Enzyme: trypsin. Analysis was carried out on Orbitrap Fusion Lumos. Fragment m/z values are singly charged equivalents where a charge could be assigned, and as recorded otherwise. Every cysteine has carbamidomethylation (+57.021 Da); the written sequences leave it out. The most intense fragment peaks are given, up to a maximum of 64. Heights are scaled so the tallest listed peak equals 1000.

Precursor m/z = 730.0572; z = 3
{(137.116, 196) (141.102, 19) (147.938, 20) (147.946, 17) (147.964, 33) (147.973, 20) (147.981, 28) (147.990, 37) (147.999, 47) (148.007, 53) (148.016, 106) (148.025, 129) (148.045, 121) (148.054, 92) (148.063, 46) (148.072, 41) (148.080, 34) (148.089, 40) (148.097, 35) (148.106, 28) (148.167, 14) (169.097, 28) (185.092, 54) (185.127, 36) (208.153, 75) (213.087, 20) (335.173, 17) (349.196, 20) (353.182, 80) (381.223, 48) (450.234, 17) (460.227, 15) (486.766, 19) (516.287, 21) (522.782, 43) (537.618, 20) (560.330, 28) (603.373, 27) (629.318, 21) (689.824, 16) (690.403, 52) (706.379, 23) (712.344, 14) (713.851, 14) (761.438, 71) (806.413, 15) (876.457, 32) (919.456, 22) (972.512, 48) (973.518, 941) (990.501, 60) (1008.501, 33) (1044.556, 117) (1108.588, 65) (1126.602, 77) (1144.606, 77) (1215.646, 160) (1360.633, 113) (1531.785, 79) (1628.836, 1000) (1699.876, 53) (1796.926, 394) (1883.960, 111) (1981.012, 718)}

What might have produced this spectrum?
  AK(+8)PSPAPPSTTTAPDASGPQK(+8)R(+10) (99%)

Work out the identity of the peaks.
141.10 internal-PA-CO; 169.10 internal-PA; 185.09 internal-PS; 185.13 y1; 208.15 b2; 213.09 internal-PD; 353.18 internal-PSPA; 381.22 y7(2+); 450.23 internal-PSPAP; 522.78 y10(2+); 560.33 b6; 603.37 y5; 690.40 y6; 706.38 y21(3+); 761.44 y7; 806.41 y16-NH3(2+); 973.52 y9; 1044.56 y10; 1126.60 b12-H2O; 1144.61 b12; 1215.65 b13; 1531.79 y15; 1628.84 y16; 1699.88 y17; 1796.93 y18; 1883.96 y19; 1981.01 y20